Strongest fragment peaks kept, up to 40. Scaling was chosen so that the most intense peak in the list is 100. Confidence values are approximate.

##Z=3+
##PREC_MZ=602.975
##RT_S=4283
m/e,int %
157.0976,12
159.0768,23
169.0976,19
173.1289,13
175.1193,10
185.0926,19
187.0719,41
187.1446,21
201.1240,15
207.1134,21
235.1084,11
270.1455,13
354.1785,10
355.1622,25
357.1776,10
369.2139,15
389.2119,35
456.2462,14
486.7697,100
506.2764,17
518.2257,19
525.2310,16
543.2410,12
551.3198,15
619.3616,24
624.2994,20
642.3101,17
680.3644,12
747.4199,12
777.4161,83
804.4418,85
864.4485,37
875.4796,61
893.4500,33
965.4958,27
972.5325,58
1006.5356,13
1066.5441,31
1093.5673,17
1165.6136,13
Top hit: ADSPTAVVTTSPEQYIK, 99%
PTMs: none | Monoisotopic mass: 1805.9047 Da | Explained intensity: 44% | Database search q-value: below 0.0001 | Protein: Eukaryotic translation initiation factor 4E family member 1c isoform X1 (eif4e1c, A0AC58H109) | Residues: 33-49 | Protein's organism: Danio rerio | Precursor neutral mass: 1805.903 Da | Residues the ladder does not order: A1-D2, S3-A6, Q14-K17
What each peak is: 551.3198: y4 | 680.3644: y5 | 777.4161: y6 | 389.2119: y6^2+ | 864.4485: y7 | 965.4958: y8 | 1066.5441: y9 | 1165.6136: y10 | 187.0719: b2 | 543.2410: b6 | 642.3101: b7 | 525.2310: b6-H2O | 624.2994: b7-H2O | 159.0768: a2 | 270.1455: PTA internal | 355.1622: PEQ internal | 357.1776: SPTA internal | 369.2139: PTAV internal | 518.2257: PEQY internal

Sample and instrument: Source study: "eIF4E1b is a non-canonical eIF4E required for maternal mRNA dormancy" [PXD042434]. The sample was taken from Danio rerio. enzyme=trypsin. Dissociation method: HCD.